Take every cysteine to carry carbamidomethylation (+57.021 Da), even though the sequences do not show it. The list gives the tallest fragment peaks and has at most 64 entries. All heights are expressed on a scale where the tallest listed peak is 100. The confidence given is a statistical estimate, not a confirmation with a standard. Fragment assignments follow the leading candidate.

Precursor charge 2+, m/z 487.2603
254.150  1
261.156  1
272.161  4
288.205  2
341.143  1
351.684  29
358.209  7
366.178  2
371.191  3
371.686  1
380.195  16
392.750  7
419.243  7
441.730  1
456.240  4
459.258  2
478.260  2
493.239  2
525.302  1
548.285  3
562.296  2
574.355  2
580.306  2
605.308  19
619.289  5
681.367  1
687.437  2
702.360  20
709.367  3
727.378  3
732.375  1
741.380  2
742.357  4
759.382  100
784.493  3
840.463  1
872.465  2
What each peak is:
288.205 → y2 +LR
419.243 → y3 +M
548.285 → y4 +E
605.308 → y5 +G
702.360 → y6 +P
351.684 → y6++
759.382 → y7 +G
380.195 → y7++
872.465 → y8 +L
272.161 → b3 +TLG
742.357 → y7-NH3
371.191 → y7-H2O++
254.150 → b3-H2O
478.260 → p-H2O++
First choice: TLGPGEMLR (prob. 0.99)
Mods: none
Calculated mass: 972.5063 Da
Matched intensity: 79%
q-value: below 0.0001
Organism: Myxococcus xanthus
Order not fixed by the main ion series: L8-R9
Probable co-eluting peptide: VEHLTFICTPNK (3+), giving y2 261.156, y3 358.209, b3 366.178, y4 459.258, b5 580.306, y5 619.289, b6 727.378, y6 732.375, b7 840.463

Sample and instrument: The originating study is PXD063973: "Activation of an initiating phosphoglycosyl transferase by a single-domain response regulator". The sample under study is from Myxococcus xanthus DK 1622. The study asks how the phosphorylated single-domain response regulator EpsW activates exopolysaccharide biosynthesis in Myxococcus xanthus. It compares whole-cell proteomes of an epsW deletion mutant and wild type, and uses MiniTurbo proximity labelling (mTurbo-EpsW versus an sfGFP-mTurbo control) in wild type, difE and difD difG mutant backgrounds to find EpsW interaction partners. Sample details: strain: DK1622 background; material: cells. Digestion: trypsin. Instrument: Orbitrap Exploris 480; fragmentation: HCD.